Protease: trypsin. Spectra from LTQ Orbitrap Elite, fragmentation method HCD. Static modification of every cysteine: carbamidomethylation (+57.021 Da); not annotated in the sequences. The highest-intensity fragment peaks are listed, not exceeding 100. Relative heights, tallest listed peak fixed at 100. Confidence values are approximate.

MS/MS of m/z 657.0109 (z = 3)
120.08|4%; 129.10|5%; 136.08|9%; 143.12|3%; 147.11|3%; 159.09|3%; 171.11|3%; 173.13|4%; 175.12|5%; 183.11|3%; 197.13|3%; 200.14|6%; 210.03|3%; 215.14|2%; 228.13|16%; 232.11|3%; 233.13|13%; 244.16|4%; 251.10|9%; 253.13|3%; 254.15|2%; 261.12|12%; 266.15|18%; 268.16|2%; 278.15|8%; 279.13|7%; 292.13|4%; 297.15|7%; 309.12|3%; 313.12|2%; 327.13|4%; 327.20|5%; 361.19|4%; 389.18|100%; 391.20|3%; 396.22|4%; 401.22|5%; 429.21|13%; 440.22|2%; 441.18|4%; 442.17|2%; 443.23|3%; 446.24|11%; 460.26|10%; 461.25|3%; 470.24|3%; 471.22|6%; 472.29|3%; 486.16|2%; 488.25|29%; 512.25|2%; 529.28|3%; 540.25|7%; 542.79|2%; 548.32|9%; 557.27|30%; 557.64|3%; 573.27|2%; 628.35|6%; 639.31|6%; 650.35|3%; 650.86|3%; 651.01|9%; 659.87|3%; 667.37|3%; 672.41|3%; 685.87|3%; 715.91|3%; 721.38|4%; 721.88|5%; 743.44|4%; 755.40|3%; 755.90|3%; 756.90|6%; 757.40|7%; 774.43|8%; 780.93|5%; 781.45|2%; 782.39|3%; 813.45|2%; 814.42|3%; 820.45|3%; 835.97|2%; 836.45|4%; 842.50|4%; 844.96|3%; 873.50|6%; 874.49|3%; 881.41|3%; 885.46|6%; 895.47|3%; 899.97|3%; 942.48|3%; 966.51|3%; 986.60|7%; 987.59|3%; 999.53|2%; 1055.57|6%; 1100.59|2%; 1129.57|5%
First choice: QAGSLAAAGLYALDHQVQR
Chance of being right: 90%
Not ruled out: none close
PTMs: none | Calculated mass: 1968.0177 Da | Share of listed intensity explained: 14% | Observed mass: 1968.011 Da | Stretches of unproven order: Q1-A2, G3-S4, G9-L10, H15-Q18
Ion assignments: 136.08 [Y immonium], 175.12 [y_1], 327.13 [b_4-NH3], 440.22 [b_5-NH3], 650.35 [y_11++], 651.01 [prec-H2O+++], 667.37 [y_5], 685.87 [y_12++], 721.38 [y_13++], 721.88 [y_13++ 13C], 756.90 [y_14++], 757.40 [y_14++ 13C], 782.39 [y_6], 813.45 [y_15++], 885.46 [y_17++], 895.47 [y_7], 966.51 [y_8], 1129.57 [y_9]